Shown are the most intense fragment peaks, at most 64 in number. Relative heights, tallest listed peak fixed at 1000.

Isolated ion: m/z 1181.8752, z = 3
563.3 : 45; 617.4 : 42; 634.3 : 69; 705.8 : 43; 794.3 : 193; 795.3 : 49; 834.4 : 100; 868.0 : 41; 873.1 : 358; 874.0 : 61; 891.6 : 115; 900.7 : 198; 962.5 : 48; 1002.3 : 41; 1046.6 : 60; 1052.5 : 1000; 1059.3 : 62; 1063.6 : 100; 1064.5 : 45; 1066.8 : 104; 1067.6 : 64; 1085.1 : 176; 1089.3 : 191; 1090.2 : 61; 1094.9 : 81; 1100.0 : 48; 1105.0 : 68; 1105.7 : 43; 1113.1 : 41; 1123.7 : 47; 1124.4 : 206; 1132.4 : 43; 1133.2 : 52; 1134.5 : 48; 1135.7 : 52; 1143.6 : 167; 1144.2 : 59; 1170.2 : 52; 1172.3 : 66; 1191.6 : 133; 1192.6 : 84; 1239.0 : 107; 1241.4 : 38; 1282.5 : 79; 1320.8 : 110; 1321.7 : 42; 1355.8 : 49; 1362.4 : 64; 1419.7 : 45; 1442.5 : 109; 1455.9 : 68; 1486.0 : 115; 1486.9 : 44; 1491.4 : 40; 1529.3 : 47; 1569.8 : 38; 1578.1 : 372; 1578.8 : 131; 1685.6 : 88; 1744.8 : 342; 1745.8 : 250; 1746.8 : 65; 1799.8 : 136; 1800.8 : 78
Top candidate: SSSQPSSC(cam)C(cam)SDPSK(tmtpro)PGGNVEGATQSLAEQMR (almost certain, 99%)
Mods: carbamidomethylation on C8, carbamidomethylation on C9 and a TMTpro tag on K14 | Calculated monoisotopic mass: 3542.5997 Da | Precursor mass error: +1.2 ppm | Intensity explained: 67% | Bonds covered: 18 of 30 | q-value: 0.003 | From protein: Sequestosome-1 (SQSTM1, Q13501) | Position in protein: 282-312 | Protein's organism: Homo sapiens | Observed mass: 3542.604 Da
Peak assignments:
563.3 : 45 (y4); 617.4 : 42 (y5-NH3); 634.3 : 69 (y5); 705.8 : 43 (unassigned); 794.3 : 193 (unassigned); 795.3 : 49 (unassigned); 834.4 : 100 (y7); 868.0 : 41 (unassigned); 873.1 : 358 (y17 2+); 874.0 : 61 (unassigned); 891.6 : 115 (b14-H2O 2+); 900.7 : 198 (b14 2+); 962.5 : 48 (y8); 1002.3 : 41 (unassigned); 1046.6 : 60 (unassigned); 1052.5 : 1000 (y27 3+); 1059.3 : 62 (unassigned); 1063.6 : 100 (y9); 1064.5 : 45 (y9 isotope); 1066.8 : 104 (unassigned); 1067.6 : 64 (unassigned); 1085.1 : 176 (unassigned); 1089.3 : 191 (y18 2+); 1090.2 : 61 (unassigned); 1094.9 : 81 (y28 3+); 1100.0 : 48 (unassigned); 1105.0 : 68 (unassigned); 1105.7 : 43 (unassigned); 1113.1 : 41 (unassigned); 1123.7 : 47 (unassigned); 1124.4 : 206 (unassigned); 1132.4 : 43 (unassigned); 1133.2 : 52 (unassigned); 1134.5 : 48 (y10); 1135.7 : 52 (unassigned); 1143.6 : 167 (unassigned); 1144.2 : 59 (unassigned); 1170.2 : 52 (unassigned); 1172.3 : 66 (unassigned); 1191.6 : 133 (y11); 1192.6 : 84 (y11 isotope); 1239.0 : 107 (y21 2+); 1241.4 : 38 (unassigned); 1282.5 : 79 (unassigned); 1320.8 : 110 (y12); 1321.7 : 42 (y12 isotope); 1355.8 : 49 (b24 2+); 1362.4 : 64 (y23 2+); 1419.7 : 45 (y13); 1442.5 : 109 (y24 2+); 1455.9 : 68 (b26 2+); 1486.0 : 115 (y25 2+); 1486.9 : 44 (unassigned); 1491.4 : 40 (b27 2+); 1529.3 : 47 (y26 2+); 1569.8 : 38 (unassigned); 1578.1 : 372 (y27 2+); 1578.8 : 131 (unassigned); 1685.6 : 88 (y29 2+ or b30 2+); 1744.8 : 342 (y17); 1745.8 : 250 (y17 isotope); 1746.8 : 65 (unassigned); 1799.8 : 136 (b14); 1800.8 : 78 (b14 isotope)

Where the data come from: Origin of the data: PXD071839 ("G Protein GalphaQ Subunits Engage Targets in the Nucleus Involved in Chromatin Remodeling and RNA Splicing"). Taxon: Homo sapiens. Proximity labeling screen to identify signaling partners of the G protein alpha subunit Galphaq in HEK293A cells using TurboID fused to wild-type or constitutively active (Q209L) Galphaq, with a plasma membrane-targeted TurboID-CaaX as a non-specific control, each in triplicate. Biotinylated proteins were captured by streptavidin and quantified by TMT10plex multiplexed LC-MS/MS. Sample conditions: strain: HEK293A; material: cells; extract: streptavidin pulldown of biotinylated proteins; multiplexed conditions: Galphaq(Q209L)-TurboID, Galphaq(wild type)-TurboID, TurboID-CaaX control. For digestion, trypsin was used. For these measurements the instrument was Orbitrap Fusion and fragmentation was done by CID. Fragment masses are of low resolution, good to about 0.5 m/z.